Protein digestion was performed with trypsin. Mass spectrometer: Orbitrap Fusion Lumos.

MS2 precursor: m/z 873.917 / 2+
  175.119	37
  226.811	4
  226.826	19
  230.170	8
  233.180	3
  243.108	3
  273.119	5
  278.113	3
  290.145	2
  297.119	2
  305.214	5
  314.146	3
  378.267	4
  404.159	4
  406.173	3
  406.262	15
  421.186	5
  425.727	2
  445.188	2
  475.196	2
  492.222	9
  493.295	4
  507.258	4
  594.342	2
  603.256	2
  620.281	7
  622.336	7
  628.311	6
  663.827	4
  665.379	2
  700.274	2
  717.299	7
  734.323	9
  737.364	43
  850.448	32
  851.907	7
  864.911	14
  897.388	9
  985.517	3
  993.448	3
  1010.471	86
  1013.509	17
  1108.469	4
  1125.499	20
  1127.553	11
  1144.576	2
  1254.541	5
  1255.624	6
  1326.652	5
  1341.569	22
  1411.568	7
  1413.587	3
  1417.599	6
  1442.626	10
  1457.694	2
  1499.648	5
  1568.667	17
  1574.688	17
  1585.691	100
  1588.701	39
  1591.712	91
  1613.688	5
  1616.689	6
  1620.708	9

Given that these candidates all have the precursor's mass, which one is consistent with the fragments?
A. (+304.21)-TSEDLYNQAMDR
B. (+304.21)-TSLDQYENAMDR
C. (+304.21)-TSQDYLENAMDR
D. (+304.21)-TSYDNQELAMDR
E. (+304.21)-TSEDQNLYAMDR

A - (+304.21)-TSEDLYNQAMDR. Count the b and y ions that match: 20 for A, 11 for B, 11 for C, 11 for D and 15 for E.

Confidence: 99%
Marked peaks: {"1010.47": "y8", "737.36": "b4", "175.12": "y1", "850.45": "b5", "1341.57": "y11", "1125.50": "y9", "1013.51": "b6", "406.26": "b1", "864.91": "precursor-18^2", "1127.55": "b7", "734.32": "y6", "492.22": "y4", "897.39": "y7", "717.30": "y6-17", "622.34": "b3", "620.28": "y5", "1326.65": "b9", "273.12": "y2-17", "421.19": "y3", "1254.54": "y10", "305.21": "intact tag", "404.16": "y3-17", "493.30": "b2", "1108.47": "y9-17", "378.27": "a1", "278.11": "int(YN)", "406.17": "int(YNQ)", "985.52": "a6", "993.45": "y8-17", "314.15": "int(NQA)", "243.11": "int(NQ)", "445.19": "int(NQAM)", "1457.69": "b10", "603.26": "y5-17", "594.34": "a3", "290.15": "y2", "475.20": "y4-17"}